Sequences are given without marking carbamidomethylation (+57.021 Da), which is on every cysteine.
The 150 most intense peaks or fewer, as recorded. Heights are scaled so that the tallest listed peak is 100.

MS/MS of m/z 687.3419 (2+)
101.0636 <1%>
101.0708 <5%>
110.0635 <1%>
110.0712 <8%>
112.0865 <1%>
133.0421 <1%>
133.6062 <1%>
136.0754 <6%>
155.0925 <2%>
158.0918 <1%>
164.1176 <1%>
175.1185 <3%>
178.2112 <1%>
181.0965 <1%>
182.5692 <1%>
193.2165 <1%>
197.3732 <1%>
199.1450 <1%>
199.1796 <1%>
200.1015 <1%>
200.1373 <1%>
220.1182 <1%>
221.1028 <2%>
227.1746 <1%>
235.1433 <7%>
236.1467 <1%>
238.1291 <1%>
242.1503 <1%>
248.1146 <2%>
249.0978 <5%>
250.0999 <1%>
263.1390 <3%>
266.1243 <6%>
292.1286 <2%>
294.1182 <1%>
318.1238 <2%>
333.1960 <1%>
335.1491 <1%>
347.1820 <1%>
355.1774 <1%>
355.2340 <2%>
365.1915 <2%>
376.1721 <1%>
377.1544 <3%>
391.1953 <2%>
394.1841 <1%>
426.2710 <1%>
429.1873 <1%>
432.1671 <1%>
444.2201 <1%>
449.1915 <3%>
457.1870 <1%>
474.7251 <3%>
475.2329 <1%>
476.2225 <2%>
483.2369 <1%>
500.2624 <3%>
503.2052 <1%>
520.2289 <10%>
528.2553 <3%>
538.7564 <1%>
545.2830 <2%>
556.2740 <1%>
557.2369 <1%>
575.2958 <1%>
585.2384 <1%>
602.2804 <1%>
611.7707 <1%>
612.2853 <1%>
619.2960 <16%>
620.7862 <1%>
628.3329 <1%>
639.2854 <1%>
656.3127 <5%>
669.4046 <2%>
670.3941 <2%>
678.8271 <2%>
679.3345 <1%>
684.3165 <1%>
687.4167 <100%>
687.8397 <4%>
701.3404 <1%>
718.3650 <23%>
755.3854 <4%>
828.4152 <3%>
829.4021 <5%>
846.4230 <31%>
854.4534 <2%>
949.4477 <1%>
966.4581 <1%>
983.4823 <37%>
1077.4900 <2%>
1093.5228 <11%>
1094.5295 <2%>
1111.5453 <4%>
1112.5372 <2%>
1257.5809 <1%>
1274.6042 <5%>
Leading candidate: VYQHQVVANCR (confidence 0.99)
Elemental formula: C58H92N20O17S
Monoisotopic mass: 1372.6670 Da
Backbone bonds with an ion: 10 of 10
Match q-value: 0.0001
Neutral mass: 1372.669 Da
Identified fragments:
- immonium Q, 101.0708
- immonium H, 110.0712
- immonium R-NH3, 112.0865
- immonium C(cam), 133.0421
- immonium Y, 136.0754
- y1-NH3, 158.0918
- y1, 175.1185
- VV internal, 199.1450
- a2, 235.1433
- a2 13C, 236.1467
- QH-CO internal, 238.1291
- b2, 263.1390
- QH internal, 266.1243
- YQ internal, 292.1286
- y2-NH3, 318.1238
- y2, 335.1491
- HQV internal, 365.1915
- b3, 391.1953
- QHQ internal, 394.1841
- YQH internal, 429.1873
- y3-NH3, 432.1671
- y3, 449.1915
- a4, 500.2624
- y4-NH3, 503.2052
- y4, 520.2289
- b4, 528.2553
- y9²⁺, 556.2740
- y5, 619.2960
- b5-NH3, 639.2854
- b5, 656.3127
- prec-NH3²⁺, 678.8271
- prec-NH3²⁺ 13C, 679.3345
- y6-NH3, 701.3404
- y6, 718.3650
- b6, 755.3854
- y7-NH3, 829.4021
- y7, 846.4230
- b7, 854.4534
- y8-NH3, 966.4581
- y8, 983.4823
- y9, 1111.5453
- y10-NH3, 1257.5809
- y10, 1274.6042

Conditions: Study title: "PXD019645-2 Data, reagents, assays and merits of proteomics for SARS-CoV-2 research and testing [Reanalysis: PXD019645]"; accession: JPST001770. Cleavage enzyme: trypsin. Acquired on Orbitrap Fusion Lumos.